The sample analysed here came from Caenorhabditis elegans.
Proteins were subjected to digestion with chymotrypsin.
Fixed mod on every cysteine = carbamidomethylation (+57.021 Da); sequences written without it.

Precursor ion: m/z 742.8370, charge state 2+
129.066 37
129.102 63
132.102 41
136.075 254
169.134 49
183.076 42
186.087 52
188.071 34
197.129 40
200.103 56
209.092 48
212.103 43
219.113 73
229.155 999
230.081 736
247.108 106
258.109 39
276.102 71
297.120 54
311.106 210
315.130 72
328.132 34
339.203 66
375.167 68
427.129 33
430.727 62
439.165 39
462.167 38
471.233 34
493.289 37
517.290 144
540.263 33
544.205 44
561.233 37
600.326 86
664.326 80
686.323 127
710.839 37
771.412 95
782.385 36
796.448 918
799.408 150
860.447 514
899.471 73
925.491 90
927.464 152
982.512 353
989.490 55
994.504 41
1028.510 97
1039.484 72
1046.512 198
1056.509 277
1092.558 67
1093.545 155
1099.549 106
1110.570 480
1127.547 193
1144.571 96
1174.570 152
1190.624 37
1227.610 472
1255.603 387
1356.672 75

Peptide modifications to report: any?
Yes, namely oxidation on M2 and oxidation on M8.

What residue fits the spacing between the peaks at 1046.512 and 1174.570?
gap=128.058; residue=glutamine (Q); residue mass=128.059

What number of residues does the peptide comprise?
Number of residues: 12.

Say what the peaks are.
  796.448 y7-CH4SO
  860.447 y7
  1110.570 y10-CH4SO
  982.512 y9-CH4SO
  136.075 imm Y
  311.106 b2
  1046.512 y9
  1174.570 y10
  517.290 y4
  247.108 b2-CH4SO
  1028.510 y9-H2O
  925.491 y8-CH4SO
  600.326 y5-CH4SO
  664.326 y5
  375.167 b3-CH4SO
  430.727 y7(2+)
  989.490 y8
  439.165 b3
  561.233 b5-CH4SO
  710.839 parent-CH4SO(2+)

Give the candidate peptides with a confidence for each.
YM[+15.9949]QGEPVM[+15.9949]GRVW
Certainty: 0.99

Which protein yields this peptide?
Nematode Specific Peptide family (nsph-4.2, G5ECF8), residues 243 to 254; it is shared, with other genes numbering 2.

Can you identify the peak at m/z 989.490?
The peak at m/z 989.490 is the ion y8, which here means the last 8 residues (EPVMGRVW), charge 1+.